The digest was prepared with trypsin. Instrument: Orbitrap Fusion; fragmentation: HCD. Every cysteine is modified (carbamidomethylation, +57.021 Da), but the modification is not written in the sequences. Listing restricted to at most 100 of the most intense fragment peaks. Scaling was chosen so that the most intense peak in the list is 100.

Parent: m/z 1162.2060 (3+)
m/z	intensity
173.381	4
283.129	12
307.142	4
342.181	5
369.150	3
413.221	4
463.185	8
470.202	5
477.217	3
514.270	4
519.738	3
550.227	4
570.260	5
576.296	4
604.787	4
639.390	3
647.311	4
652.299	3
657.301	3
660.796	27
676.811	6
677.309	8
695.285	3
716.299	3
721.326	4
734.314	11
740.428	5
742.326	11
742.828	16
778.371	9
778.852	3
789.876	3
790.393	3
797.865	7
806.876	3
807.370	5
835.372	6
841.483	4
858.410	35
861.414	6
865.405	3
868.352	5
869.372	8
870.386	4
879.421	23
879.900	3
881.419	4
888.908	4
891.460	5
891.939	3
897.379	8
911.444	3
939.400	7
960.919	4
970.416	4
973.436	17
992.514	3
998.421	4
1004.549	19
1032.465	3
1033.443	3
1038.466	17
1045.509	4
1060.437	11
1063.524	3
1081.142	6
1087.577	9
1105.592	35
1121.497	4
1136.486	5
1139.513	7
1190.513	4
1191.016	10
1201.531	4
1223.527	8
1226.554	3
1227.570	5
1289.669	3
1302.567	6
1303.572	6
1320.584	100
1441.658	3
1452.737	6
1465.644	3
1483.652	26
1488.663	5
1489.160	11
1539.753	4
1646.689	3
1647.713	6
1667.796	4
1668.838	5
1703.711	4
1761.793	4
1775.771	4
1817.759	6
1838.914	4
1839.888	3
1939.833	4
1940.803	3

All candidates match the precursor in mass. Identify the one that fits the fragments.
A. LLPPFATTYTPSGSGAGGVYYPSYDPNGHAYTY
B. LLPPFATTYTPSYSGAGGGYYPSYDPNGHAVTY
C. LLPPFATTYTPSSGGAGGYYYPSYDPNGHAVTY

Which one? B, LLPPFATTYTPSYSGAGGGYYPSYDPNGHAVTY.

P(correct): 99%
Annotation: 1320.584 is y12; 858.410 is y8; 1105.592 is b10; 660.796 is y12++; 1483.652 is y13; 1004.549 is b9; 973.436 is y9; 742.828 is y13++ isotope; 283.129 is y2; 742.326 is y13++; 1191.016 is y23++ isotope; 1087.577 is b10-H2O; 1223.527 is y11; 463.185 is internal PSYD; 1452.737 is b13; 1303.572 is y12-NH3; 1817.759 is y17; 1302.567 is y12-H2O; 740.428 is b7; 342.181 is internal PPF; 1136.486 is y10; 1190.513 is y23++; 1838.914 is b19; 413.221 is internal PPFA; 841.483 is b8; 647.311 is y6; 1703.711 is y15; 1539.753 is b14; 1289.669 is b12; 1646.689 is y14; 639.390 is b6; 1465.644 is y13-H2O; 477.217 is internal PNGHA